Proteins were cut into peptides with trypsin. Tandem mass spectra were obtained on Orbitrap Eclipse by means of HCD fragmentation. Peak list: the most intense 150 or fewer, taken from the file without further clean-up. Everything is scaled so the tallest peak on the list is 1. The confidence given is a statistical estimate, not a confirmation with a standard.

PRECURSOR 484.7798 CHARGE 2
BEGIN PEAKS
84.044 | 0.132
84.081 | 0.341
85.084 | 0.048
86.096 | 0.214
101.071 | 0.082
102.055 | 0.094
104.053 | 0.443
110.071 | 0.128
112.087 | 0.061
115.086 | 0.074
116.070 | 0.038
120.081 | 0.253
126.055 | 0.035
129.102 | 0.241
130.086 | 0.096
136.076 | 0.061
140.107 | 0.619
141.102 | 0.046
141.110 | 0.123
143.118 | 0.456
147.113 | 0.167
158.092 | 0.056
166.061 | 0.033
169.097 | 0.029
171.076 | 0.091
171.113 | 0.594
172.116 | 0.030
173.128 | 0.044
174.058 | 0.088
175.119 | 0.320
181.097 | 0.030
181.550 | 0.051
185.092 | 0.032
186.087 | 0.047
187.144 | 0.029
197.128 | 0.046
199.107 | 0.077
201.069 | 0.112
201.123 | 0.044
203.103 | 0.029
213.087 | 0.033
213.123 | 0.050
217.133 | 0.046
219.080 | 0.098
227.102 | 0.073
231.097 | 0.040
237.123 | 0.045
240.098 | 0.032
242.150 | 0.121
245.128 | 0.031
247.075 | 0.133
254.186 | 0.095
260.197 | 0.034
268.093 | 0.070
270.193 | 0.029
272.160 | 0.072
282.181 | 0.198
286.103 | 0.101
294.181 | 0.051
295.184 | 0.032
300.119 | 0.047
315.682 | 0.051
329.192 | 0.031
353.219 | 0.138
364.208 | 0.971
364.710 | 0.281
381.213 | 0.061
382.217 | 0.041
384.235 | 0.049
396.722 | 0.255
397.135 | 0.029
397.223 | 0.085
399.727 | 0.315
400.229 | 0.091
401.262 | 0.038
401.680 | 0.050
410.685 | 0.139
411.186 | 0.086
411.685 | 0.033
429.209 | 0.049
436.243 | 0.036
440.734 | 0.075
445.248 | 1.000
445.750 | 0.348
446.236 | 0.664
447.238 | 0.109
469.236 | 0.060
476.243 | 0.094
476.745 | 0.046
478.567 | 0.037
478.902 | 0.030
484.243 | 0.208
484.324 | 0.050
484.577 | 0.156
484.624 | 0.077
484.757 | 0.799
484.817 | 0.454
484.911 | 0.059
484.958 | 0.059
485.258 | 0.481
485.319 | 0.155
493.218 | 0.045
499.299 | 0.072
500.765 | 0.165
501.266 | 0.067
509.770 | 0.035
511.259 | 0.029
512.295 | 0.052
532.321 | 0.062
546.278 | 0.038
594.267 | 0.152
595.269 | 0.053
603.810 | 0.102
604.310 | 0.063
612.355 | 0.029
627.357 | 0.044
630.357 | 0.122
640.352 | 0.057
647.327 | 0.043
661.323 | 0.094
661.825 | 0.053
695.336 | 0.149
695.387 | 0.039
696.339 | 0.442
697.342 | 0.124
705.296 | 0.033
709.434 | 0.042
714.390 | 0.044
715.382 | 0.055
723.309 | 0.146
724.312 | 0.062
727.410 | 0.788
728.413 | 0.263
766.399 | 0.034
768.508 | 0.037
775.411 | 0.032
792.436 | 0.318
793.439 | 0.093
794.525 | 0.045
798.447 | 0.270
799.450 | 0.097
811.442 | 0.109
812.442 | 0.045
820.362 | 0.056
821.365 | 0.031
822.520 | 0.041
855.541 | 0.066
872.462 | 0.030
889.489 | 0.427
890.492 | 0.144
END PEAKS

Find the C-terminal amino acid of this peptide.
R, that is, arginine.

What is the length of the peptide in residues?
Peptide length = 9 residues.

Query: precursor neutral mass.
Neutral mass: 967.545 Da; formula: (m/z − 1.00728) × 2.

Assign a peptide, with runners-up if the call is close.
AVAPK(+56.03)PSSR (confidence 90%)

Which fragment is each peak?
175.119  y1
446.236  y4
630.357  y5
315.682  y5^2
727.410  y6
364.208  y6^2
798.447  y7
399.727  y7^2
171.113  b2
242.150  b3
158.092  y1-NH3
429.209  y4-NH3
143.118  a2
353.219  int. APK(+56.03)
112.087  R-NH3 immonium
172.116  b2 iso1
364.710  y6^2 iso1
400.229  y7^2 iso1
447.238  y4 iso1
728.413  y6 iso1
799.450  y7 iso1

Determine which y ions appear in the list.
y1, y4, y5, y6 and y7.

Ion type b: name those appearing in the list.
b2 and b3.

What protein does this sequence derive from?
NADH dehydrogenase [ubiquinone] iron-sulfur protein 7, mitochondrial (NDUFS7, O75251, Homo sapiens), residues 51 to 59.